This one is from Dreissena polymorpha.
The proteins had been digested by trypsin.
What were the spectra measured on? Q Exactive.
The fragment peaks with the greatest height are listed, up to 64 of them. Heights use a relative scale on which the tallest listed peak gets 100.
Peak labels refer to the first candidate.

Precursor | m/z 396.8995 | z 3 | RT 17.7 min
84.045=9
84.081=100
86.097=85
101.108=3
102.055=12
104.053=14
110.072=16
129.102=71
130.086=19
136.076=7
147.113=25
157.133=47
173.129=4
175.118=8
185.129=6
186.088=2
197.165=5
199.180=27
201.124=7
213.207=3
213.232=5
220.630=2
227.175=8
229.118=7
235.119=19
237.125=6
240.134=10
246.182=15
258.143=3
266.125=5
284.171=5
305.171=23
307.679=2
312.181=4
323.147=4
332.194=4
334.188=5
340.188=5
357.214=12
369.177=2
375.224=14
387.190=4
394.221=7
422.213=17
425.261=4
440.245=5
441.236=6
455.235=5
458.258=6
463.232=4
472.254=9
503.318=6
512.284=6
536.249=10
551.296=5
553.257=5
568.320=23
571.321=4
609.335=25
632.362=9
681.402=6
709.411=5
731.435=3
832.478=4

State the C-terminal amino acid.
Lysine (K)

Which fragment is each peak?
y_1+ at 147.11 | y_2+ at 246.18 | y_3+ at 375.22 | y_4+ at 503.32 | y_5+ at 632.36 | y_6+ at 731.44 | y_7+ at 832.48 | b_3+ at 357.21 | b_4+ at 458.26 | b_8++ at 472.25 | y_1-H2O+ at 129.10 | y_1-NH3+ at 130.09 | y_5-H2O++ at 307.68 | b_3-NH3+ at 340.19 | b_4-NH3+ at 441.24 | b_4-H2O++ at 220.63 | a_1+ at 101.11 | int(EKE-H2O) at 369.18 | int(EKE) at 387.19 | immonium E-H2O at 84.05 | immonium K-NH3 at 84.08 | immonium L/I at 86.10 | immonium E at 102.06

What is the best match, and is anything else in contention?
KLDTVEKEVK [99%]

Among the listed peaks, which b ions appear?
b3, b4 and b8.

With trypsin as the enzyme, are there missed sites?
Cleavage was missed after K1 and K7, for a total of 2.

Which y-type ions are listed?
y1, y2, y3, y4, y5, y6 and y7.

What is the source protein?
Oligomycin sensitivity conferral protein (DPMN_053814, A0A9D4HQM4), residues 50 to 59.